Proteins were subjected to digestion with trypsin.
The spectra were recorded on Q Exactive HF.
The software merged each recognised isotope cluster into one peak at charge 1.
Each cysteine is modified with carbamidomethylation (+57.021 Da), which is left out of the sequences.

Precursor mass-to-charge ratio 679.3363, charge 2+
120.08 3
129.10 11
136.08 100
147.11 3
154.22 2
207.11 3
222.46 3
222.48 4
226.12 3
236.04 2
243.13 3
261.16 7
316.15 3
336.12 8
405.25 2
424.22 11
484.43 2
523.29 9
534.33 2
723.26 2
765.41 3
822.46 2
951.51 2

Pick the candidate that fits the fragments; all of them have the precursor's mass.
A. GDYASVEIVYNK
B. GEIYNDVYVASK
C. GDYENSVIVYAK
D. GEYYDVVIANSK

A
Totals of matched b and y ions: 6 for A, 1 for B, 2 for C and 1 for D.

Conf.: confident, 99%
Fragment assignments:
136.08 imm Y
129.10 y(1)-H2O
424.22 y(3)
523.29 y(4)
336.12 b(3)
261.16 y(2)
765.41 y(6)
147.11 y(1)
243.13 int EI
316.15 int SVE